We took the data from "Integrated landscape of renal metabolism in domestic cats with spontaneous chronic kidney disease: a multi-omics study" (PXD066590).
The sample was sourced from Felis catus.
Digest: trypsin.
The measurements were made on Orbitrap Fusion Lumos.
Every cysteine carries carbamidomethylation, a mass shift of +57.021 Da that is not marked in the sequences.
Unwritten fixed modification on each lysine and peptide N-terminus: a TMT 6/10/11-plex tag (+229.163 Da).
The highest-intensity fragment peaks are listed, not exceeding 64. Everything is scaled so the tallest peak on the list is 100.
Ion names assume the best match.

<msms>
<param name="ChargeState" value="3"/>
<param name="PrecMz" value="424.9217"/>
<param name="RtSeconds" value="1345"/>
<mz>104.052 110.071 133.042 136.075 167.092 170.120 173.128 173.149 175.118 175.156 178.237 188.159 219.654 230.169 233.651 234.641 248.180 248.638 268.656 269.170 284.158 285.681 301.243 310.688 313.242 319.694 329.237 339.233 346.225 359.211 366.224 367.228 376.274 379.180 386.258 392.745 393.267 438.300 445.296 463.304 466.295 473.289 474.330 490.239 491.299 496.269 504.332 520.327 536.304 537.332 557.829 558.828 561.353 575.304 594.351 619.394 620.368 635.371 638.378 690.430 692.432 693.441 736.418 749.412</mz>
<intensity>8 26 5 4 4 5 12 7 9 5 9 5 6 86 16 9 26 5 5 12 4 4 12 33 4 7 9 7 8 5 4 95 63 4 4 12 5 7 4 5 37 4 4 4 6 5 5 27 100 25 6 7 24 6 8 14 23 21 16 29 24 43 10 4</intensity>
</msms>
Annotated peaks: 110.071 (immonium H) | 133.042 (immonium C(cam)) | 230.169 (whole tag) | 233.651 (b2^2) | 268.656 (y2^2) | 269.170 (b3^2) | 310.688 (b4-H2O^2) | 319.694 (b4^2) | 339.233 (a1) | 367.228 (b1) | 376.274 (y1) | 438.300 (a2) | 466.295 (b2) | 536.304 (y2) | 537.332 (b3) | 620.368 (b4-H2O) | 635.371 (y3) | 638.378 (b4) | 736.418 (y4)
Best match: HVATVCK (0.99)
Modified residues: only the fixed ones
Chemical formula: C50[13C]8H99N13[15N]2O14S
Error: +0.5 ppm
Matched intensity: 59%
Cleavages seen: 6 of 6
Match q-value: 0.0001
Precursor neutral mass: 1271.743 Da